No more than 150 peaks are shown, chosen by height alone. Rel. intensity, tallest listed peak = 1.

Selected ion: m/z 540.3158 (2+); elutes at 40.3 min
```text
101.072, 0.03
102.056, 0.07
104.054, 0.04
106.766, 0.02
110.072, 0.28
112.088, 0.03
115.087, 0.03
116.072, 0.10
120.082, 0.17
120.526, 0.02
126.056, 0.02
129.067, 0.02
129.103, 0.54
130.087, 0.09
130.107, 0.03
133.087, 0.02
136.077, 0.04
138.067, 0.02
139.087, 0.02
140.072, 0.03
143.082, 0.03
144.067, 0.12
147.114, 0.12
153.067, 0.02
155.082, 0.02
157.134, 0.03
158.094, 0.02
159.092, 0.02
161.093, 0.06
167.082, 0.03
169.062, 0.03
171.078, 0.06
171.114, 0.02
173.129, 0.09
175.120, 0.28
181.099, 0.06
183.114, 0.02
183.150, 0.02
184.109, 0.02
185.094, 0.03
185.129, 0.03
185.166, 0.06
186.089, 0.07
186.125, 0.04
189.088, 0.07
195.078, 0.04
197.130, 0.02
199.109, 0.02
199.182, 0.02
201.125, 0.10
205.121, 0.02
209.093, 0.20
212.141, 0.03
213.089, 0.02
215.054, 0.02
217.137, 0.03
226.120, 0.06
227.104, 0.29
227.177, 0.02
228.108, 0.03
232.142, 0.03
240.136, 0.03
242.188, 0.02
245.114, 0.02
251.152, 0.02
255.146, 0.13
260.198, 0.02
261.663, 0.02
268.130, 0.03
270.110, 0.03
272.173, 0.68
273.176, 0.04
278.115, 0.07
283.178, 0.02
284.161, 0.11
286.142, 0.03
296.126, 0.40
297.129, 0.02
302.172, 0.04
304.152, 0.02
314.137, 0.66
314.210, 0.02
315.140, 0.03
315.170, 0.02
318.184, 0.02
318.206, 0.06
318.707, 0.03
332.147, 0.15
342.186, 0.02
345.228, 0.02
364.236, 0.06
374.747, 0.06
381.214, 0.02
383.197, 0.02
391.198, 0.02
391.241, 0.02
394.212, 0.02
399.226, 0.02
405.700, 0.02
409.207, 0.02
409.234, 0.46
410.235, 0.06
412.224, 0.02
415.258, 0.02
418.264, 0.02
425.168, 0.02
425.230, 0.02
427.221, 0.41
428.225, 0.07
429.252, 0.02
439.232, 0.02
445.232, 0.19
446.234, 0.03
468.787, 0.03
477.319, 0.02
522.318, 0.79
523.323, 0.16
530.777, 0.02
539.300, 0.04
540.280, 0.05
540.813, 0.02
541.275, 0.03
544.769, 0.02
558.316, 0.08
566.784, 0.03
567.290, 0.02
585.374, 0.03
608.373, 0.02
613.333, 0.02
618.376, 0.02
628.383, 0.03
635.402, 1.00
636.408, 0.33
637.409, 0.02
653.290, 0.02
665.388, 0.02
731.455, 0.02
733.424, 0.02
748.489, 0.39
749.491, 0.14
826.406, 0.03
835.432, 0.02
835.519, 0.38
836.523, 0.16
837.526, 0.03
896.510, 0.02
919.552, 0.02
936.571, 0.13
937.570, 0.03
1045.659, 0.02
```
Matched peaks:
imm(H) 110.072
imm(R-NH3) 112.088
a1 116.072
b1 144.067
y1-NH3 158.094
internal TS-CO 161.093
internal TS-H2O 171.078
internal SL-CO 173.129
y1 175.120
internal SL-H2O 183.114
internal TS 189.088
internal LL-CO 199.182
internal SL 201.125
b2-H2O 227.104
internal LL 227.177
b2-H2O isotope 228.108
b2 245.114
internal LH 251.152
y2-NH3 255.146
y4²⁺ 261.663
y2 272.173
y2 isotope 273.176
internal TSL-H2O 284.161
internal TSL 302.172
a3 304.152
b3-H2O 314.137
internal SLL 314.210
b3-H2O isotope 315.140
y5²⁺ 318.206
y5²⁺ isotope 318.707
b3 332.147
internal LLH 364.236
y6²⁺ 374.747
y3 409.234
y3 isotope 410.235
internal TSLL 415.258
y7²⁺ 418.264
b4-H2O 427.221
b4-H2O isotope 428.225
b4 445.232
b4 isotope 446.234
y8²⁺ 468.787
internal LLLH 477.319
y4 522.318
y4 isotope 523.323
b5 558.316
y5-NH3 618.376
y5 635.402
y5 isotope 636.408
y5 2nd isotope 637.409
y6-NH3 731.455
y6 748.489
y6 isotope 749.491
y7 835.519
y7 isotope 836.523
y7 2nd isotope 837.526
y8 936.571
y8 isotope 937.570
Hits: {"(ac)-TTSLLLHPR": "confident"}
Mods: acetylation on the N-terminus | Formula: C48H82N14O14 | Theoretical neutral mass: 1078.6135 Da | Error: +3.3 ppm | Matched intensity: 69% | Bonds covered: 8 of 8 | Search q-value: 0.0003 | Source protein: Homeobox protein Hox-C13 (HOXC13, P31276) | Location: 2-10 | Measured neutral mass: 1078.617 Da | Residues the ladder does not order: none

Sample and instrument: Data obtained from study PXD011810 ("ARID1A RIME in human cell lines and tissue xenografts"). Biological source: Homo sapiens. Protein digestion was performed with trypsin. MS/MS fragmentation: HCD.